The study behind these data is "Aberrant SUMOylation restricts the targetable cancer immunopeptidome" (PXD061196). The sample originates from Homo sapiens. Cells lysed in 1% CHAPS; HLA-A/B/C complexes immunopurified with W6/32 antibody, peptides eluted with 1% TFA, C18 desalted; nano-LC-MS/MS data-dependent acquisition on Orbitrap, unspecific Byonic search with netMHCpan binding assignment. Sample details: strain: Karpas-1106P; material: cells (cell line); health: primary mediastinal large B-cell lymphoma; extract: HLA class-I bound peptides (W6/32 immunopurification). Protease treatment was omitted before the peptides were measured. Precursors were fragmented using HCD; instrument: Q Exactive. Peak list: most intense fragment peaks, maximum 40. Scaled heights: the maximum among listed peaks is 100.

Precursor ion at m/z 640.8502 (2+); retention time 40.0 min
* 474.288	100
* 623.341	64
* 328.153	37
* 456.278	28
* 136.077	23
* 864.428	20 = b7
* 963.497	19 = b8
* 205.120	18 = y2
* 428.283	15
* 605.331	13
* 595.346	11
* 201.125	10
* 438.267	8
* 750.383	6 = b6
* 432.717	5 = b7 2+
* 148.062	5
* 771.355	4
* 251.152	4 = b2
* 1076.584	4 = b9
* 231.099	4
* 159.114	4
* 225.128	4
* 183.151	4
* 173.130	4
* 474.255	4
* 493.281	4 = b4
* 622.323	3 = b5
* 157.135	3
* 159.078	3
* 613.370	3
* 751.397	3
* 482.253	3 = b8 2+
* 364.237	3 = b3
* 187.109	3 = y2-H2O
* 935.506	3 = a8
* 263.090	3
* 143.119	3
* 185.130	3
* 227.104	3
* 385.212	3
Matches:
- HLIEEQNVISV (99%)
Chemical formula: C56H93N15O19 | Calculated mass: 1279.6772 Da | Species: Homo sapiens | Measured neutral mass: 1279.686 Da | Stretches of unproven order: H1-L2, S10-V11